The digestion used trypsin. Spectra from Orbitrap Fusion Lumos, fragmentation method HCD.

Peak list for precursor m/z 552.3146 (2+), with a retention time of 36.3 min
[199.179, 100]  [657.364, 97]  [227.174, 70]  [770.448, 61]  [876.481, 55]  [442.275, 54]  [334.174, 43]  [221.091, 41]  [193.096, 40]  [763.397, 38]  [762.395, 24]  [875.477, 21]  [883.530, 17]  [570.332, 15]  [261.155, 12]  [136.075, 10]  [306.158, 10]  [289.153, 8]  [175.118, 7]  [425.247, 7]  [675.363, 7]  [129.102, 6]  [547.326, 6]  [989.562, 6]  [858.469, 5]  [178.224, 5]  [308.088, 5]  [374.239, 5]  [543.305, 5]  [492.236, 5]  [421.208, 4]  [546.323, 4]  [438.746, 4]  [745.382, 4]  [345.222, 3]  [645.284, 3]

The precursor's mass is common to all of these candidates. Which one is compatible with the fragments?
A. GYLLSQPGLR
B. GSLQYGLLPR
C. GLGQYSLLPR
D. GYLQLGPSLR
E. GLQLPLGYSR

A
Ion types: b and y; matched: 9 for A, 1 for B, 3 for C, 6 for D and 1 for E.

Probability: 0.99
Peaks accounted for:
136.075 imm Y
175.118 y1+
193.096 a2+
221.091 b2+
334.174 b3+
345.222 y3+
425.247 y4-NH3+
442.275 y4+
543.305 prec-H2O++
570.332 y5+
657.364 y6+
770.448 y7+
883.530 y8+
Apparently also in the isolation window: LLLSETALNK [z=2] - b2+ 227.174, y2+ 261.155, y3+ 374.239, y5+ 546.323, y6+ 675.363, y7+ 762.395, y8+ 875.477